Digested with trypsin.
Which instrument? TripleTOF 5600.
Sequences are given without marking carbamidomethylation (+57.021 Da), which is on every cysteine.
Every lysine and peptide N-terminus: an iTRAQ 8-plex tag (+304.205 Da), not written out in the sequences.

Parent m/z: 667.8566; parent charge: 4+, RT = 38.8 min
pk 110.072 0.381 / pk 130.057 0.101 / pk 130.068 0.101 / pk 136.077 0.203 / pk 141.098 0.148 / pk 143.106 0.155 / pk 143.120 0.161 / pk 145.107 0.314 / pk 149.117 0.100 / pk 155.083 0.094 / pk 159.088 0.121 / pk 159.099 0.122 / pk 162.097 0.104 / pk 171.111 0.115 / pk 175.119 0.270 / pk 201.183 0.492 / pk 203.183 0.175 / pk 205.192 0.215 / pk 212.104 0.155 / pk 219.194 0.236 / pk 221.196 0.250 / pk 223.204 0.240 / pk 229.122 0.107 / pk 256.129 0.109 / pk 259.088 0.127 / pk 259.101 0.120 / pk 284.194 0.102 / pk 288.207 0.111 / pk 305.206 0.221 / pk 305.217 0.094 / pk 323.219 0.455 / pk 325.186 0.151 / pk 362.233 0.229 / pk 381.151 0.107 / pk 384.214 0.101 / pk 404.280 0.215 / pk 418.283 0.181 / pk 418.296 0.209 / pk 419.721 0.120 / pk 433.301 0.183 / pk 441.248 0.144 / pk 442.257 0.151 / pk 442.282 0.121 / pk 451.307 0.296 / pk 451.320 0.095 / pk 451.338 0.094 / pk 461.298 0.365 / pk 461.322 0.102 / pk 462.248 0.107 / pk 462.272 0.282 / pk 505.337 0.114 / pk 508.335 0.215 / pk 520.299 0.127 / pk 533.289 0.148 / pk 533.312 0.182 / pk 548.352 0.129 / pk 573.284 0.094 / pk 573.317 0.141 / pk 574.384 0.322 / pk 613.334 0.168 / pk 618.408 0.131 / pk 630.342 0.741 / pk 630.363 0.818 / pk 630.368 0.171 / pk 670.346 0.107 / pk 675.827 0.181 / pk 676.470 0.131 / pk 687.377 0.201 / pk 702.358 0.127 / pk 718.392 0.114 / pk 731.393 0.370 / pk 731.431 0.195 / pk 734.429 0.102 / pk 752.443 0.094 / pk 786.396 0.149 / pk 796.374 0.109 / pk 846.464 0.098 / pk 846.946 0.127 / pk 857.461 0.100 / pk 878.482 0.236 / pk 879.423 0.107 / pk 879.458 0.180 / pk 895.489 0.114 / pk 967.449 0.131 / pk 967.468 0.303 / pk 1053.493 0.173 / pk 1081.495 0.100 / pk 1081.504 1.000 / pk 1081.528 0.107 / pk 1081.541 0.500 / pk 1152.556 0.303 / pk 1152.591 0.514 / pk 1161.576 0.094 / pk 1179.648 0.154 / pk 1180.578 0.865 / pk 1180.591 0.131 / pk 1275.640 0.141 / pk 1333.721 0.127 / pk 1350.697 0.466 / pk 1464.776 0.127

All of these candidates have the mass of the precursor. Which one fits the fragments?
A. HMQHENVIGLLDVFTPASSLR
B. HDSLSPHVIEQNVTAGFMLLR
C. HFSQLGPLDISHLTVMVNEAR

Best fit: A

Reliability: secure
Matched peaks: 175.119 is y1+, 288.207 is y2+, 462.272 is y4+, 533.312 is y5+, 630.363 is y6+, 731.393 is y7+, 878.482 is y8+, 442.282 is b1+, 573.317 is b2+, 419.721 is b4++, 967.468 is b5+, 1081.504 is b6+, 1180.578 is b7+, 1350.697 is b9+, 846.464 is b12++, 613.334 is y6-NH3+, 1275.640 is b8-H2O+, 1152.591 is a7+, 256.129 is PAS internal, 381.151 is HEN internal, 110.072 is imm(H), 305.217 is whole tag